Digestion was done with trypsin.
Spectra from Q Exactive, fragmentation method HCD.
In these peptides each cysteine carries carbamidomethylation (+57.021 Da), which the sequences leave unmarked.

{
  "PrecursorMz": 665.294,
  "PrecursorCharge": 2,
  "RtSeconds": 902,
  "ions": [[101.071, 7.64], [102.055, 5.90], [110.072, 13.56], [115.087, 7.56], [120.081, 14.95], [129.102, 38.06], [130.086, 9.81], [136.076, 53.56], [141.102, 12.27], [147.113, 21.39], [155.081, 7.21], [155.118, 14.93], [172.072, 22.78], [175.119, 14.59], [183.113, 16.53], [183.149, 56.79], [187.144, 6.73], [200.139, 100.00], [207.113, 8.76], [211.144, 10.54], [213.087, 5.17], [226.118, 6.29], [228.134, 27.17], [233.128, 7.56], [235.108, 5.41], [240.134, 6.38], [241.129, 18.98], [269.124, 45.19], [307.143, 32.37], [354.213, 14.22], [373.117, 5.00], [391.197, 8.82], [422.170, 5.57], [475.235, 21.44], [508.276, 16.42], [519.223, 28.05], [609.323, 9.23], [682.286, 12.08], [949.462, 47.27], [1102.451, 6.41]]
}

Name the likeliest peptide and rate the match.
NIYAADYPDCK
Est. probability: 0.99
Other contenders: n/a

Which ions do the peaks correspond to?
129.102  y1-H2O
130.086  y1-NH3
136.076  Imm-Y
147.113  y1
200.139  a2
228.134  b2
307.143  y2
373.117  PDC internal
391.197  b3
422.170  y3
519.223  y4
682.286  y5
1102.451  y9